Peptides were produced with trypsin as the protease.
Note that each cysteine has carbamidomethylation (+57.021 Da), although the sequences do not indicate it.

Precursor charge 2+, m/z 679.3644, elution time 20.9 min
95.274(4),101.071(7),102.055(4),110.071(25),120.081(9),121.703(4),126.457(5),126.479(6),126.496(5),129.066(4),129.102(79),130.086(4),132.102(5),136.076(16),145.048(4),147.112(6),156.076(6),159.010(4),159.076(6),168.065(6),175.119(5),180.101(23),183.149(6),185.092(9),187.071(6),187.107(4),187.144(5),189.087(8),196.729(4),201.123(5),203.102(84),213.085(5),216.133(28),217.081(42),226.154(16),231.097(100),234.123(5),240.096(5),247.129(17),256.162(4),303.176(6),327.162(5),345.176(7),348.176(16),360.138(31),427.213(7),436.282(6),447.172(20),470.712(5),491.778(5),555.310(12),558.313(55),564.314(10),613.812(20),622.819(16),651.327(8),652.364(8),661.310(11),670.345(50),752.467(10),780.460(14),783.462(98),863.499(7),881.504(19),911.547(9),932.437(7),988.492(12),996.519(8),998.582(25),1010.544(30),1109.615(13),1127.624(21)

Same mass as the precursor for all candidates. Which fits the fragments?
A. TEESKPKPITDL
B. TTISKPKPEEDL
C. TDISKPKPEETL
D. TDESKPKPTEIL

The answer is A. Series b and y, matched ions: 14 for A, 5 for B, 4 for C and 3 for D.

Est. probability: 0.99
Marked peaks: 102.055: imm E, 132.102: y1, 189.087: internal-ES-CO, 203.102: a2, 213.085: b2-H2O, 216.133: internal-SK, 217.081: internal-ES, 226.154: internal-KP, 231.097: b2, 247.129: y2, 345.176: internal-ESK, 348.176: y3, 360.138: b3, 447.172: b4, 555.310: y10-H2O++, 558.313: y5, 564.314: y10++, 613.812: b11++, 652.364: internal-PKPITD, 783.462: y7, 911.547: y8, 998.582: y9, 1010.544: b9, 1109.615: y10-H2O, 1127.624: y10